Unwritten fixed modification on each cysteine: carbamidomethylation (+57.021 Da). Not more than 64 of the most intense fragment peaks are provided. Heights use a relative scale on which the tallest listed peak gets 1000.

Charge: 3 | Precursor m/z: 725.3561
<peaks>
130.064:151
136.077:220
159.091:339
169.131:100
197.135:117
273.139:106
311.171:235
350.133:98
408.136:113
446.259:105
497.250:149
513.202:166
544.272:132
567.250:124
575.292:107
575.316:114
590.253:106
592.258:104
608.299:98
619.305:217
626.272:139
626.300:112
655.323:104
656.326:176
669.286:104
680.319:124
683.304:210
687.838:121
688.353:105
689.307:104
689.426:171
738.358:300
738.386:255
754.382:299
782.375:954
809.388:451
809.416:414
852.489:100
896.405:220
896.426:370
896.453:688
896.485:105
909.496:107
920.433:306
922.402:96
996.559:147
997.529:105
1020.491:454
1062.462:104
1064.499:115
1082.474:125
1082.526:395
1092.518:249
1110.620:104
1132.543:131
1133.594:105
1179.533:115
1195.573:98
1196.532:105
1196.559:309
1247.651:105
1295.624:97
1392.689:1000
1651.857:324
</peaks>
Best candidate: YGYELGVPVNWSAYEDIAK
Conf.: confident
Modified residues: none
Elemental formula: C102H144N22O31
Monoisotopic mass: 2173.0368 Da
Mass error: +4.5 ppm
Share of listed intensity explained: 49%
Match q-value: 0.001
Precursor neutral mass: 2173.046 Da
Order not fixed by the main ion series: Y1-E4, Y14-E15, D16-K19
Annotation: 136.077 Y immonium | 159.091 W immonium | 311.171 int PVN | 350.133 int GYE | 446.259 y4 | 497.250 int PVNW | 513.202 b4 | 626.272 b5 | 655.323 int PVNWSA | 683.304 b6 | 687.838 y12-18(2+) | 738.358 y6 | 754.382 a7 | 782.375 b7 | 809.416 y7 | 896.426 y8 | 1064.499 y9-18 | 1082.526 y9 | 1092.518 b10 | 1179.533 y10-17 | 1196.559 y10 | 1295.624 y11 | 1392.689 y12

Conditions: In terms of species, the sample is from Pseudomonas syringae. Conditions of this sample: material: culture supernatant (secretome); medium: hrp-inducing minimal medium (HIM). Digested with trypsin. Instrument used: TripleTOF 5600.